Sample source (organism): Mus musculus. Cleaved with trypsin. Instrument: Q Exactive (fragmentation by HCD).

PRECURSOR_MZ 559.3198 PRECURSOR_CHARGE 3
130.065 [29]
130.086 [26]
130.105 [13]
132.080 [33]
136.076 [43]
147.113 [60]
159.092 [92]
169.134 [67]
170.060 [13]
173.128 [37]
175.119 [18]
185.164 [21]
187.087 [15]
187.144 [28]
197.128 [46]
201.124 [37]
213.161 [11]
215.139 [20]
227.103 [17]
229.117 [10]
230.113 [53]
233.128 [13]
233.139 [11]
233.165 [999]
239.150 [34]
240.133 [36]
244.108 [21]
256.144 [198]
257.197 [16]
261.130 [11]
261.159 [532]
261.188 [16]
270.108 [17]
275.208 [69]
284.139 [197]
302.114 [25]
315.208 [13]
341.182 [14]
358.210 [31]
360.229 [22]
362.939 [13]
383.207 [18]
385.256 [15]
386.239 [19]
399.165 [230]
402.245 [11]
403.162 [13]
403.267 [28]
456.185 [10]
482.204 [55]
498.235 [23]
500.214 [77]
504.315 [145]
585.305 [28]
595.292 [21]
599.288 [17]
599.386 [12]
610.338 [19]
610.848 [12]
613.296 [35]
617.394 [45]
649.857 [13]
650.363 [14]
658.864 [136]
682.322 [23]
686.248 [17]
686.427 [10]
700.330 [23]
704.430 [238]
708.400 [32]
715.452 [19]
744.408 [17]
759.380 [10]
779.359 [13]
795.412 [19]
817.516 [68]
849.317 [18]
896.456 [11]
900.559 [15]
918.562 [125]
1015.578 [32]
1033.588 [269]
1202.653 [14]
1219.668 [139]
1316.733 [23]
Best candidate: FIVPWDTLSITQKK
Confidence: 0.99
PTMs: none
Backbone bonds with an ion: 12 of 13
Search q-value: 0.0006
Protein match: Metalloproteinase inhibitor 2 (Timp2, P25785)
Location: 129-142
Species: Mus musculus
Neutral mass: 1674.938 Da
Residues the ladder does not order: F1-I2
Fragment matches:
- a2, 233.165
- b2, 261.159
- y9, 1033.588
- y6, 704.430
- internal PWD, 399.165
- internal PW-CO, 256.144
- internal PW, 284.139
- y4, 504.315
- y10, 1219.668
- y11^2+, 658.864
- y8, 918.562
- imm. W, 159.092
- internal PWDT, 500.214
- y2, 275.208
- y7, 817.516
- internal VP-CO, 169.134
- y1, 147.113
- internal TQ, 230.113
- internal VP, 197.128
- y5, 617.394
- internal LS-CO, 173.128
- internal LS, 201.124
- internal PWDTL, 613.296
- y9-H2O, 1015.578
- y12^2+, 708.400
- internal TQK, 358.210
- internal TL-CO, 187.144
- y3, 403.267
- y1-NH3, 130.086
- internal WD, 302.114
- internal VPWD, 498.235
- y11, 1316.733
- internal PWDTLS, 700.330
- b3, 360.229
- internal IV-CO, 185.164
- internal TL, 215.139
- y3-NH3, 386.239
- y10^2+, 610.338
- internal VPW, 383.207
- y2-H2O, 257.197
- y8-H2O, 900.559
- y3-H2O, 385.256
- y11-H2O^2+ M+1, 650.363
- y10-NH3, 1202.653
- y11-H2O^2+, 649.857
- internal WDT, 403.162
- y5-H2O, 599.386
- internal IV, 213.161
- y6-H2O, 686.427